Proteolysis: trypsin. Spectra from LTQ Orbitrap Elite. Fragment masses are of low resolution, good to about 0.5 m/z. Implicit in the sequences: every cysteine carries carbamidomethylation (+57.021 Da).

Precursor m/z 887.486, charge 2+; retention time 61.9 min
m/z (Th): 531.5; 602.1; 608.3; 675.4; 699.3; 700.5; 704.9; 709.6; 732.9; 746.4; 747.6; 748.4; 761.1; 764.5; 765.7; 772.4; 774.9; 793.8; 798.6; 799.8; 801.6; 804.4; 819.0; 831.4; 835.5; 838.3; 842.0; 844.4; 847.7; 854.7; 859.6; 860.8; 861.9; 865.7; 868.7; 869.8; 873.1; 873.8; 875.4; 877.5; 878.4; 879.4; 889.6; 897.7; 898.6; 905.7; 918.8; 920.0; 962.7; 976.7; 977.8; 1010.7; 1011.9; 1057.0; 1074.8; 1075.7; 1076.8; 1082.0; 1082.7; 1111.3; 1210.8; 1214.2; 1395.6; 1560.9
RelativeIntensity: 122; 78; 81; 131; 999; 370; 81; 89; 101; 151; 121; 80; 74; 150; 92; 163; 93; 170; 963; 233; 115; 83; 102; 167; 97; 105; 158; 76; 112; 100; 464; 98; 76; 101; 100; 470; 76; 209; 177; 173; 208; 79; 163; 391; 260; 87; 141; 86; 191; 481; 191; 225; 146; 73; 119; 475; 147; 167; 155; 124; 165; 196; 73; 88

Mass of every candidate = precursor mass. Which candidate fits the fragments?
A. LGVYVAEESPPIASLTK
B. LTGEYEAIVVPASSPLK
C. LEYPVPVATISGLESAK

Pick B, LTGEYEAIVVPASSPLK. Matched b and y ion counts: 3 for A, 13 for B and 9 for C.

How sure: 99%
Fragment matches: 531.5 is y5 | 699.3 is y7 +PA | 798.6 is y8 +V | 897.7 is y9 +V | 1010.7 is y10 +I | 1082.0 is y11 +A | 1210.8 is y12 +E | 831.4 is y16 2+ | 764.5 is b7 | 877.5 is b8 +I | 976.7 is b9 +V | 1075.7 is b10 +V | 675.4 is b6-H2O | 746.4 is b7-H2O | 859.6 is b8-H2O | 878.4 is p-H2O 2+ | 700.5 is y7 iso1 | 799.8 is y8 iso1 | 898.6 is y9 iso1 | 977.8 is b9 iso1 | 1076.8 is b10 iso1